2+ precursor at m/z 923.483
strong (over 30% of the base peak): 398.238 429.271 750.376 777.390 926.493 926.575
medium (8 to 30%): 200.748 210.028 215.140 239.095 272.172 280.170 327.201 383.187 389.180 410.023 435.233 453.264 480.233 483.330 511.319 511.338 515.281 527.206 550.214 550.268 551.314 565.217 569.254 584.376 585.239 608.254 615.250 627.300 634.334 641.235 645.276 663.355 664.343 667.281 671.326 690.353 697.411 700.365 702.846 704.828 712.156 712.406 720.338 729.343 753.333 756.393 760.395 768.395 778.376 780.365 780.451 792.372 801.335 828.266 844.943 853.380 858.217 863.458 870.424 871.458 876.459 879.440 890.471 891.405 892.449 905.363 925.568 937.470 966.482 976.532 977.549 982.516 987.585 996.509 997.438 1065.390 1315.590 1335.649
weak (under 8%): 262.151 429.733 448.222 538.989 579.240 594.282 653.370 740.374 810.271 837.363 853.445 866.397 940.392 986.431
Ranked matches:
  VLNALDDELISLDYPR (99%)
Elemental formula: C82H132N20O28
Calculated mass: 1844.9520 Da
Intensity explained: 25%
Cleavages seen: 10 of 15
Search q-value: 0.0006
Fragment annotation: 272.172 y2, 435.233 y3, 550.268 y4, 663.355 y5, 750.376 y6, 863.458 y7, 976.532 y8, 1335.649 y11, 760.395 y13(2+), 327.201 b3, 398.238 b4, 511.319 b5, 870.424 b8, 853.380 b8-17, 966.482 b9-17, 483.330 a5

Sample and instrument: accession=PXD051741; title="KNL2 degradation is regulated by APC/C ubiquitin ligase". Sample species: Arabidopsis thaliana. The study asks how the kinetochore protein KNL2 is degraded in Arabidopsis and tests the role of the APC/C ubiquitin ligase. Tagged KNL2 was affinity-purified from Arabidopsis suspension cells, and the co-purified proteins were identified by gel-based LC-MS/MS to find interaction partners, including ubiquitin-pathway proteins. The sample: extract: IgG bead affinity purification, in-gel tryptic digest. Digestion of the proteins employed trypsin. Acquired on maXis.